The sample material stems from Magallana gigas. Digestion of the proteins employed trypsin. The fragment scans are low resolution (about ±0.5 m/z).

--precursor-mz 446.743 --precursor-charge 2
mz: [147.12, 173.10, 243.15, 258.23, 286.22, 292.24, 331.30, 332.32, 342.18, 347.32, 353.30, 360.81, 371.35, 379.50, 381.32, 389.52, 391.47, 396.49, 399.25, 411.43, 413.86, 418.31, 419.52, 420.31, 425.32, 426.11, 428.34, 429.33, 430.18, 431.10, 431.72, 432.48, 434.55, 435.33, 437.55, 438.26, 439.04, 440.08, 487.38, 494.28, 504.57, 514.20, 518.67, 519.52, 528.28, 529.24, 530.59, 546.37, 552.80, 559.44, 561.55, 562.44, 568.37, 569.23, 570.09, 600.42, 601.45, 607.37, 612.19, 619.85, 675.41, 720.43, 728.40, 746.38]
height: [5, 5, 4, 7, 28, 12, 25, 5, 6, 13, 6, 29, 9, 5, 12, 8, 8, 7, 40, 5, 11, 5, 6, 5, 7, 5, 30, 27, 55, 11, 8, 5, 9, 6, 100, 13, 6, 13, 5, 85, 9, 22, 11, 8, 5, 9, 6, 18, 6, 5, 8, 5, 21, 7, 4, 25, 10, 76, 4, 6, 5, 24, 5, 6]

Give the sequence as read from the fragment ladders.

The 2+ precursor at m/z 446.743 corresponds to a neutral mass of 891.471 Da.

The y series goes from the C-terminus, and its starting value is water plus a proton (19.018):
y1 147.12: +128.10 = K/Q
y3 347.32: +200.20 = a mass that would fit A + E, or L/I + S, or T + V
y4 494.28: +146.96 = F
y5 607.37: +113.09 = L/I
y6 720.43: +113.06 = L/I
Intact peptide (MH+) less the final y ion: 172.05 = a mass that would fit A + T, or D + G

b ladder, starting at 1.007 for a proton, read from the N-terminus:
b2 173.10: +172.09 = a mass that would fit A + T, or D + G
b3 286.22: +113.12 = L/I
b4 399.25: +113.03 = L/I
b5 546.37: +147.12 = F
b6 675.41: +129.04 = E
b7 746.38: +70.97 = A
The whole peptide (MH+ - H2O) lies 128.09 above the last b ion, matching K/Q

The steps fix [172.09 Da]LLFEA(K/Q), where a mass stands for residues that they leave open. Mass does not tell L from I, so L stands for either.

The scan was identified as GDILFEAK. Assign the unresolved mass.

GD accounts for the 172.09 gap (calc. 172.048).
Total: 891.470 Da calculated, 891.471 Da from the precursor.

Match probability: 0.99
Assignments:
147.12: y1
173.10: b2
258.23: a3
286.22: b3
347.32: y3
360.81: y6++
381.32: b4-H2O
399.25: b4
437.55: prec-H2O++
494.28: y4
528.28: b5-H2O
546.37: b5
607.37: y5
675.41: b6
720.43: y6
728.40: b7-H2O
746.38: b7